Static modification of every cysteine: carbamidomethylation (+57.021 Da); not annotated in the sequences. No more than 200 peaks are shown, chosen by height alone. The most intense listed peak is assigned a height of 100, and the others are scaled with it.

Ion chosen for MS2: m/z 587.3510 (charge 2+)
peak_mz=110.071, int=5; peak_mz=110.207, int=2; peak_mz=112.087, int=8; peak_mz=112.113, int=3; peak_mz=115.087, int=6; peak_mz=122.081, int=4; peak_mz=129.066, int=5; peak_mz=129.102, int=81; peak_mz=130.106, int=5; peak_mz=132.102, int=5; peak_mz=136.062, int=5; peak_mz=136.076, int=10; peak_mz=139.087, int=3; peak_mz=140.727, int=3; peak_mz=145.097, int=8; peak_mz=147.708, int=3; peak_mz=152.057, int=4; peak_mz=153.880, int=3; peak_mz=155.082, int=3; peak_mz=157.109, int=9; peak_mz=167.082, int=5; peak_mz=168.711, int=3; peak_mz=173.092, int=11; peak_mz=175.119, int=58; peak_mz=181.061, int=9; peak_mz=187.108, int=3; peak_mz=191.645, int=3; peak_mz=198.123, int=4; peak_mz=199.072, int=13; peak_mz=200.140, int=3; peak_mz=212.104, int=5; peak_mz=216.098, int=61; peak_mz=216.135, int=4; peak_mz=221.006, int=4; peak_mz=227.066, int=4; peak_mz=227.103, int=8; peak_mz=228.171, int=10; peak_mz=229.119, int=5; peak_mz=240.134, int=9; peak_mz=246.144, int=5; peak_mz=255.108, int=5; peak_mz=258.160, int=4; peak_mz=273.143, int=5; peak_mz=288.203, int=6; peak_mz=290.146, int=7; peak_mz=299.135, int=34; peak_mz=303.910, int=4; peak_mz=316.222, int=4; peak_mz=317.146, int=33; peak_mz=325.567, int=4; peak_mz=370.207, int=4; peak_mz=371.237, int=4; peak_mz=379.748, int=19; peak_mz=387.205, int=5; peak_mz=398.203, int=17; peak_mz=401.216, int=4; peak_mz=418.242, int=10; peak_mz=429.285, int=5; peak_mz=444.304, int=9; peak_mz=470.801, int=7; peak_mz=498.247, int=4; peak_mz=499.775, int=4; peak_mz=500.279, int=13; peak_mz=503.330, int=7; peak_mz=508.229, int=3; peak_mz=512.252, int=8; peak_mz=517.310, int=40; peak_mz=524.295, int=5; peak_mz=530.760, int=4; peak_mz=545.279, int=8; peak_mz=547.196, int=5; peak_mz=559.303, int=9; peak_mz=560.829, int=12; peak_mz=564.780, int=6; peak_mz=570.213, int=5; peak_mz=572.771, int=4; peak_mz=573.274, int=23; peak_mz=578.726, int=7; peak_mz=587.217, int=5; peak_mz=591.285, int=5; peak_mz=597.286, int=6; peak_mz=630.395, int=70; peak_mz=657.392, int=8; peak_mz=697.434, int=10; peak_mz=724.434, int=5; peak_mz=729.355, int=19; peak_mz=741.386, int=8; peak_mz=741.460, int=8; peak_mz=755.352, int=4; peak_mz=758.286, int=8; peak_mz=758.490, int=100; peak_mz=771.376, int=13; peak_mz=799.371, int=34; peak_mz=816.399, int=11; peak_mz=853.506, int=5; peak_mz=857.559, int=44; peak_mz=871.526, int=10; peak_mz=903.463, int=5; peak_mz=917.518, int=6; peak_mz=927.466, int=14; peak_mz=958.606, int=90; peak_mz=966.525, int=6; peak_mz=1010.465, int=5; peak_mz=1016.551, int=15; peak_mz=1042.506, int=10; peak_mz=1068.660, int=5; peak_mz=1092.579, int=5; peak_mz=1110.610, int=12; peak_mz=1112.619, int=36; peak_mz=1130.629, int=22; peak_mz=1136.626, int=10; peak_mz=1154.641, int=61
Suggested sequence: SQTVKIVKDR
Reliability: 0.99
Backbone bonds with an ion: 8 of 9 | Source protein: Probable aconitate hydratase, mitochondrial (aco-2, P34455) | Organism: Caenorhabditis elegans | Observed mass: 1172.687 Da | Cleavage: one end was not made by the enzyme | Order not fixed by the main ion series: S1-Q2
Fragment ions: 175.12 y1, 290.15 y2, 418.24 y3, 517.31 y4, 630.40 y5, 758.49 y6, 379.75 y6(2+), 857.56 y7, 429.29 y7(2+), 958.61 y8, 216.10 b2, 317.15 b3, 657.39 b6, 157.11 y1-18, 401.22 y3-17, 500.28 y4-17, 741.46 y6-17, 371.24 y6-17(2+), 470.80 y8-18(2+), 1068.66 y9-18, 199.07 b2-17, 299.14 b3-18, 398.20 b4-18, 228.17 int VK, 112.09 immonium R-17

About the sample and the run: Organism: Caenorhabditis elegans. Conditions of this sample: strain: syp-4::ha(ie29); gfp::cosa-1(meIs8); genotype: HA-tagged SYP-4, GFP-tagged COSA-1; material: meiotic nuclei from germline; time: young adult (48 hours after L1); medium: peptone-enriched nematode growth medium with E. coli OP50; treatment: bait: anti-HA antibody (SYP-4::HA); extract: anti-HA immunoprecipitation, in-gel digestion. Protease: chymotrypsin.